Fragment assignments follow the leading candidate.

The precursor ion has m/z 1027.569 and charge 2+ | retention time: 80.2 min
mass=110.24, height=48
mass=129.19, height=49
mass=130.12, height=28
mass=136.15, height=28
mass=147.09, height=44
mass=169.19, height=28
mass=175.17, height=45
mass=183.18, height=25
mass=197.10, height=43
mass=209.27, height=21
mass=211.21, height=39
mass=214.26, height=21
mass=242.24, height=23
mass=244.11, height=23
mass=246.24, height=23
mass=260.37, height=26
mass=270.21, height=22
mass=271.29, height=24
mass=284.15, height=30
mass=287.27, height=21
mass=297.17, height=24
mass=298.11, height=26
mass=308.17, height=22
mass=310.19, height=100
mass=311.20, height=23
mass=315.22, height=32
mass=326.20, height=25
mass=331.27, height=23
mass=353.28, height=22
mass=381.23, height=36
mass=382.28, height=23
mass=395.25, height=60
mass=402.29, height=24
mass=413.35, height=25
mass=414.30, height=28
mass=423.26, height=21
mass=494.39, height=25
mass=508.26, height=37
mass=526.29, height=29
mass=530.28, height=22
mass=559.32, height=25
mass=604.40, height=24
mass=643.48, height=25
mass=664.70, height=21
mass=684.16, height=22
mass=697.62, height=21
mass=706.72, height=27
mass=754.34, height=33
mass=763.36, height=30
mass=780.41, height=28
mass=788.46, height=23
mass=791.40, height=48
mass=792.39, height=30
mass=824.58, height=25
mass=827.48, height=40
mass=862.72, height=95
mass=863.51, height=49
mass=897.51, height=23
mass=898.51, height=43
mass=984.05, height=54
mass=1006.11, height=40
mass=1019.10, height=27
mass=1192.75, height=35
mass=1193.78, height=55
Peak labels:
imm(H)	110.24
y1-H2O	129.19
y1	147.09
y2-H2O	242.24
a3	298.11
b3-H2O	308.17
b3	326.20
y3	331.27
b4-H2O	395.25
y4	402.29
b4	413.35
b5-H2O	508.26
b5	526.29
y5	530.28
y6	643.48
b7	791.40
b7 isotope	792.39
b16++	862.72
y11	1192.75
Best candidate: [Gln->pyro-Glu]-QTLSLQHAPTLHTLQAALK
Posterior probability: 99%
Other candidates: none in contention
Mods: cyclisation to pyroglutamate on the N-terminus
Chemical formula: C92H152N26O27
Intensity explained: 33%
Bonds covered: 10 of 18
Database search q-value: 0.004
Residues whose order the peaks leave open: Q1-L3, Q6-H7, P9-T13, A17-L18

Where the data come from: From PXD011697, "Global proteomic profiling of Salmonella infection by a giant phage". Sample conditions: organism: Salmonella enterica serovar Typhimurium; material: cells; medium: M9CA medium with glucose. Digest: trypsin. The peptides were measured on Orbitrap Fusion Lumos. Fragments were measured at unit resolution, so match them within 0.5 m/z.